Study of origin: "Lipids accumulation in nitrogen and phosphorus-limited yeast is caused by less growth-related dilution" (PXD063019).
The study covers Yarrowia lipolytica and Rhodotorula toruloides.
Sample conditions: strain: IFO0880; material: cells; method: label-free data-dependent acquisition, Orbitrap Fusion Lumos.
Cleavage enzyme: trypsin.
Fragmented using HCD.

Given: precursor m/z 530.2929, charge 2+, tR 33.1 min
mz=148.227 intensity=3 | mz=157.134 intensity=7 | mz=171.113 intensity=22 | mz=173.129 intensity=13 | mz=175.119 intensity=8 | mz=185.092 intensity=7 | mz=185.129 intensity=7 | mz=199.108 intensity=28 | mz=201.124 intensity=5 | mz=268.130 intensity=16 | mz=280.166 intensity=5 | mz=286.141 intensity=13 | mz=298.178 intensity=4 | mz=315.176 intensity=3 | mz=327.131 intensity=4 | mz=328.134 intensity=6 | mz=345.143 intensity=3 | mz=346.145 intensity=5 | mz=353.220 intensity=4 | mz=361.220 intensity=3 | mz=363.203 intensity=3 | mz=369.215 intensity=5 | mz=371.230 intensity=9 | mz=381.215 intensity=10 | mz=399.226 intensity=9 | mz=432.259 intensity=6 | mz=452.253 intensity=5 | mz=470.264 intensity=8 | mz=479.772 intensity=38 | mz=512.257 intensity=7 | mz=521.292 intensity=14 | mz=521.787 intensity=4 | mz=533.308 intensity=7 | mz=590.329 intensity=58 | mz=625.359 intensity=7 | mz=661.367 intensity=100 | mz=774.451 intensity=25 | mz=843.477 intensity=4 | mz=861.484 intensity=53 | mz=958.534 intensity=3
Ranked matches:
1. TPSIAGTAVSR - 0.99
Molecular formula: C44H78N14O16
Calculated mass: 1058.5720 Da
Mass error: -0.7 ppm
Bond coverage: 9 of 10
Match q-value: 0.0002
Neutral mass: 1058.571 Da
Order not shown by the fragments: V9-S10
What each peak is: int IA-CO 157.134; a2 171.113; int SI-CO 173.129; y1 175.119; int PS 185.092; int IA 185.129; b2 199.108; int SI 201.124; b3-H2O 268.130; int PSI-H2O 280.166; b3 286.141; int PSI 298.178; y3 361.220; int PSIA 369.215; a4 371.230; b4-H2O 381.215; b4 399.226; y4 432.259; b5-H2O 452.253; b5 470.264; y10^2 479.772; precursor-H2O^2 521.292; precursor-NH3^2 521.787; y5 533.308; y6 590.329; y7 661.367; y8 774.451; y9-H2O 843.477; y9 861.484; y10 958.534